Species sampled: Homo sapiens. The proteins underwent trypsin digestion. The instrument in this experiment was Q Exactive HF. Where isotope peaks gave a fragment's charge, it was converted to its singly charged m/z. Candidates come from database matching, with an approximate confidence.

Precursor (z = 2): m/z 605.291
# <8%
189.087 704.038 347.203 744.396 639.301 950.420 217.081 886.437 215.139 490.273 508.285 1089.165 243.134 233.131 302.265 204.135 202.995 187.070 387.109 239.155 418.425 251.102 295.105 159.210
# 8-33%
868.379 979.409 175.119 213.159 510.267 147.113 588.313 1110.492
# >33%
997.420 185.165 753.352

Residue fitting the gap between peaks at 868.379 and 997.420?
They sit 129.041 apart, and that matches glutamate (E) (residue mass 129.043).

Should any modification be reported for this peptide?
Negative.

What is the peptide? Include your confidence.
VIEDNEYTAR 99%

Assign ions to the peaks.
175.12: y1, 185.17: a2, 213.16: b2, 215.14: int(IE-CO), 243.13: int(IE), 347.20: y3, 510.27: y4, 753.35: y6, 868.38: y7, 979.41: y8-H2O, 997.42: y8

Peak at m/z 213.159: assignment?
The peak at m/z 213.159 comes from b2, that is, the first 2 residues (VI), charge 1+.

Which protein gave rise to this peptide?
Tyrosine-protein kinase HCK (HCK, P08631), residues 405 to 414; the same sequence is also encoded elsewhere (other genes: 1).

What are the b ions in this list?
b2.